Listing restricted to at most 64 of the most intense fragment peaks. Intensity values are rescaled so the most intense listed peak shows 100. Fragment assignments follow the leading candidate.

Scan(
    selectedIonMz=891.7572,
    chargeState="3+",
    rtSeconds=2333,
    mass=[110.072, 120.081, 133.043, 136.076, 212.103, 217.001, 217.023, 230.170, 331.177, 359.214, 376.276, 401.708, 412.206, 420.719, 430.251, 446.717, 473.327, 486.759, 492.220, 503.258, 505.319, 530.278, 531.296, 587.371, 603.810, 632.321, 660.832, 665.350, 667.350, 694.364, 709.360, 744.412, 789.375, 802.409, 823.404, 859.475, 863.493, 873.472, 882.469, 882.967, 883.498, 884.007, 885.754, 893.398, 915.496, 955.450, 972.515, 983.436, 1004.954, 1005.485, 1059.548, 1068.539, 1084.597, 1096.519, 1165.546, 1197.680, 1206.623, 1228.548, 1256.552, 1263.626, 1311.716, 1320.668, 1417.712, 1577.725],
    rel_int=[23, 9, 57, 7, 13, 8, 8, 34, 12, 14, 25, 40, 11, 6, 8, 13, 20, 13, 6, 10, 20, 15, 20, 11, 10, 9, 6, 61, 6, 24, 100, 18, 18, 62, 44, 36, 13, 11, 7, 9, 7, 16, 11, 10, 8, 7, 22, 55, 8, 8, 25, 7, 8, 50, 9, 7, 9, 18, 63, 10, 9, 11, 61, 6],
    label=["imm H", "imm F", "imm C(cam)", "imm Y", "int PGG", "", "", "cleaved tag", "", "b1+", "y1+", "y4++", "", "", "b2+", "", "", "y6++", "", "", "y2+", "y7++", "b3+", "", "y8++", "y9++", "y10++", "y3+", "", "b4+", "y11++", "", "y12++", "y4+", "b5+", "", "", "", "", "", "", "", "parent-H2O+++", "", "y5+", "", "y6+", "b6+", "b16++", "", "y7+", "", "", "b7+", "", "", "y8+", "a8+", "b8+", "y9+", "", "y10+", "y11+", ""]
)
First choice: [TMT6plex]-EATYEC[Carbamidomethyl]LC[Carbamidomethyl]PGGFSGLHC[Carbamidomethyl]EK[TMT6plex]
Assignment confidence: firm
Elemental formula: C109[13C]8H179N27[15N]2O36S3
Monoisotopic mass: 2672.2439 Da
Precursor error: +2.2 ppm
Share of listed intensity explained: 77%
Bond coverage: 18 of 18
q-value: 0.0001
Source protein: Agrin (Agrn, P25304)
Organism: Rattus norvegicus
Neutral mass: 2672.250 Da
Residues the ladder does not order: none

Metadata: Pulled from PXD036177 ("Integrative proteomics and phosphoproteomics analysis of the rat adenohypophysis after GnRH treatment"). The sample was taken from Rattus norvegicus. Experimental condition: material: adenohypophysis; multiplexed conditions: negative control and GnRH (gonadorelin) treated. Enzyme used for proteolysis: trypsin. Tandem mass spectra were obtained on Q Exactive HF by means of HCD fragmentation.